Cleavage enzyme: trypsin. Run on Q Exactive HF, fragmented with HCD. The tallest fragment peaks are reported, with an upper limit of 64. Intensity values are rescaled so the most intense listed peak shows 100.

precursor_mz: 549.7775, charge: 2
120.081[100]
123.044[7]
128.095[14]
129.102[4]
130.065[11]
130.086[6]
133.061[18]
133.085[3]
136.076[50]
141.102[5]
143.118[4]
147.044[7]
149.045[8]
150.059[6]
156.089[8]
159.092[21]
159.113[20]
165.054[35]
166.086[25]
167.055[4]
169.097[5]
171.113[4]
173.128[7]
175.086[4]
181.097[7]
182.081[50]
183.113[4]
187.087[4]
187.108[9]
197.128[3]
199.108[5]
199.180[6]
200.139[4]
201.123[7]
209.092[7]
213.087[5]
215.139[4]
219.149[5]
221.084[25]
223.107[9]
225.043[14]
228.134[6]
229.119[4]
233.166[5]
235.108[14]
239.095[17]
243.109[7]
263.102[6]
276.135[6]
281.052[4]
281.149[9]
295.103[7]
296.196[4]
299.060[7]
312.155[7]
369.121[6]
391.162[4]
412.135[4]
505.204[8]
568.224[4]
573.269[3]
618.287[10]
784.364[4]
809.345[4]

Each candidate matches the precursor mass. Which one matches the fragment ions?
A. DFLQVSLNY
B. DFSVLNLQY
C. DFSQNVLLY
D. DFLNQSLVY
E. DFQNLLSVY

DFQNLLSVY (E). b and y ions that find a matching peak: 2 for A, 2 for B, 2 for C, 4 for D and 6 for E.

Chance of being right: 99%
Fragment matches: 182.081 y1; 281.149 y2; 263.102 b2; 391.162 b3; 505.204 b4; 618.287 b5; 235.108 a2; 120.081 imm F; 136.076 imm Y